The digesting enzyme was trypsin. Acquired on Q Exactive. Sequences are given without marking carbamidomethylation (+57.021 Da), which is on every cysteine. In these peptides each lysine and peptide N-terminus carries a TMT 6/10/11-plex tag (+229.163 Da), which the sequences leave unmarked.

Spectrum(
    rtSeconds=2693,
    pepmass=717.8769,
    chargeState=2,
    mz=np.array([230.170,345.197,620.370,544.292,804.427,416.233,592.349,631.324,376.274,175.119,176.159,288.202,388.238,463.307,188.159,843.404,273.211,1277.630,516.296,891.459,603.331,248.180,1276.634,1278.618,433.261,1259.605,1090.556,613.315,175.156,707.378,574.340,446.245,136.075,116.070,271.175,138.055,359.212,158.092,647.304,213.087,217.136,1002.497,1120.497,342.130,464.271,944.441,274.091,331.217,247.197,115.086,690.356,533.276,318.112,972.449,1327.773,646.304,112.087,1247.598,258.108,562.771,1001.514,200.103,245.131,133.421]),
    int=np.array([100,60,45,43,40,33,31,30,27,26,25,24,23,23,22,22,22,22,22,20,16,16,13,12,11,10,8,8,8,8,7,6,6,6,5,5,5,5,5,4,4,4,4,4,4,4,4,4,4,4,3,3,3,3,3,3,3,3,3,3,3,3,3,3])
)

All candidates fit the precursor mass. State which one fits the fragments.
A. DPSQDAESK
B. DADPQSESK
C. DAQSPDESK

C
Matched b and y ion counts: 7 for A, 8 for B and 13 for C.

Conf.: 0.99
Explained peaks: 230.170 is cleaved tag; 345.197 is b1; 544.292 is b3; 804.427 is y5; 416.233 is b2; 592.349 is y3; 631.324 is b4; 376.274 is y1; 388.238 is a2; 463.307 is y2; 843.404 is b6; 516.296 is a3; 891.459 is y6; 603.331 is a4; 1090.556 is y8; 613.315 is b4-H2O; 707.378 is y4; 574.340 is y3-H2O; 213.087 is PD internal; 1002.497 is y7-NH3; 342.130 is PDE internal; 690.356 is y4-NH3; 972.449 is b7; 1001.514 is y7-H2O; 200.103 is AQ internal